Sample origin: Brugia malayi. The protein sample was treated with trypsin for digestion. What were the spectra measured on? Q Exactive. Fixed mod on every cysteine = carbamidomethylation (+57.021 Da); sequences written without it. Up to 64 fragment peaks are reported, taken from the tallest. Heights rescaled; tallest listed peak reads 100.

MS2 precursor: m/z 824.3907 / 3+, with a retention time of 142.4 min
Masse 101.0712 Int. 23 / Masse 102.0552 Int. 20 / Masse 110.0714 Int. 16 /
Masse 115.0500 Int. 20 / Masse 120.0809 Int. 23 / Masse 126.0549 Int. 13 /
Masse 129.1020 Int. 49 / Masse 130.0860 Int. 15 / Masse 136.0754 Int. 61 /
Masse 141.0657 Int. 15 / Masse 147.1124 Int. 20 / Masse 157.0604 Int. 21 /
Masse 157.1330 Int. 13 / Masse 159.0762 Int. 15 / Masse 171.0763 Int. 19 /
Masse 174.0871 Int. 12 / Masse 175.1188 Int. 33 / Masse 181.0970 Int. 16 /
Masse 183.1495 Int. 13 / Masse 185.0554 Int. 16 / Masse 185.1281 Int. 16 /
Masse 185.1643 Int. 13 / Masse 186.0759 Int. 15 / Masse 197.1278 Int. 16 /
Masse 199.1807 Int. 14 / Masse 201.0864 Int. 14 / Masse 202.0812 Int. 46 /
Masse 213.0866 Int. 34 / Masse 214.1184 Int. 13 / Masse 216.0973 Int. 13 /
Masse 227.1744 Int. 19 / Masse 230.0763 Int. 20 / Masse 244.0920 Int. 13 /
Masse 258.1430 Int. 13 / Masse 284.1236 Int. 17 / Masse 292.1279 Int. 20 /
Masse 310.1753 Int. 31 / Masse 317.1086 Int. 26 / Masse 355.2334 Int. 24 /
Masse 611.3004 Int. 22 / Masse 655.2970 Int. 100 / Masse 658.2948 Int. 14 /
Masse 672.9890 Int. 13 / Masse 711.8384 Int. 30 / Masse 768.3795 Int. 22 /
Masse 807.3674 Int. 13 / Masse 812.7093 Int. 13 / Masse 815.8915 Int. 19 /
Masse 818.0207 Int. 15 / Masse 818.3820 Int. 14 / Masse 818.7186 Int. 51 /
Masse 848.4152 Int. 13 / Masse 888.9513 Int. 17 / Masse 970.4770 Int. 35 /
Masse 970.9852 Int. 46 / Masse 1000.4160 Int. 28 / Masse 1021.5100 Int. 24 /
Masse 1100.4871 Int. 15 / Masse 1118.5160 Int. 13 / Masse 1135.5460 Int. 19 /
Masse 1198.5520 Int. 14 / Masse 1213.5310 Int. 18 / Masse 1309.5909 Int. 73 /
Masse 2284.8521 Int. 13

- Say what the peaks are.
  101.0712: imm. Q | 102.0552: imm. E | 129.1020: y1-H2O | 130.0860: y1-NH3 | 136.0754: imm. Y | 147.1124: y1 | 174.0871: a2 | 185.0554: b2-NH3 | 199.1807: int. LL-CO | 201.0864: int. AE | 202.0812: b2 | 213.0866: int. PD | 216.0973: int. NT | 227.1744: int. LL | 230.0763: int. ND | 244.0920: int. DAG | 284.1236: int. PDA | 292.1279: int. YQ | 310.1753: y2 | 317.1086: b3 | 355.2334: int. QLL | 611.3004: y5 | 655.2970: y12^2 | 711.8384: y13^2 | 768.3795: y14^2 | 818.3820: precursor-H2O^3 | 818.7186: precursor-NH3^3 | 888.9513: y16^2 | 970.4770: y17^2 | 970.9852: y17^2+i | 1135.5460: y20^2 | 1309.5909: y12

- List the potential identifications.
  * SNDNTYQLLIPDAGKDDTAEYK - secure